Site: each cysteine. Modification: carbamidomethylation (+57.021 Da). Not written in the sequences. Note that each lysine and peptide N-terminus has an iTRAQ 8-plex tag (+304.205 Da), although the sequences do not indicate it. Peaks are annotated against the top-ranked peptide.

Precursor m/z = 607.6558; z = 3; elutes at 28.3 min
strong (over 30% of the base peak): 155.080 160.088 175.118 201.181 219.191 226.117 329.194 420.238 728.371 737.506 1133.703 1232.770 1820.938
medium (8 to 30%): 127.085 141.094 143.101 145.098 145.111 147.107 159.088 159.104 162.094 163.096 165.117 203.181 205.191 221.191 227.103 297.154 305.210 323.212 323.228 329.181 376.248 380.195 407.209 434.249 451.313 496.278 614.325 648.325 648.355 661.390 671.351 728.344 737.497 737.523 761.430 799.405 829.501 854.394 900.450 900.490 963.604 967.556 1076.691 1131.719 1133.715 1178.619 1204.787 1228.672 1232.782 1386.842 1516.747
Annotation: y1 = 175.12; tag ion = 305.21; y3 = 407.21; b1 = 420.24; y6 = 854.39; b3 = 967.56; b5 = 1228.67; precursor = 1820.94
Ranking: {"DKDNFWMTR": "90%"}
Chemical formula: C67[13C]14H125N21[15N]2O22S
Error: -2.5 ppm
Intensity explained: 16%
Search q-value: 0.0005
Source protein: Actin-related protein 2 (Actr2, P61161)
Residues: 367-375
Protein's organism: Mus musculus
Order not shown by the fragments: K2-D3, N4-F5, M7-T8

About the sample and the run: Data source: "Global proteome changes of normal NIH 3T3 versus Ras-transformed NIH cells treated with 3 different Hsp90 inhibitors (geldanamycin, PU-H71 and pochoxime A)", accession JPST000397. Taxon: Mus musculus. Sample conditions: material: cultured fibroblast cells; time: 24 h treatment; medium: DMEM with 10% fetal bovine serum; mixed in run: normal NIH-3T3 and Ras-transformed NIH-3T3 cells treated with vehicle (DMSO), geldanamycin, PU-H71 or pochoxime A. Proteins were digested with trypsin. MS/MS acquired on TripleTOF 5600.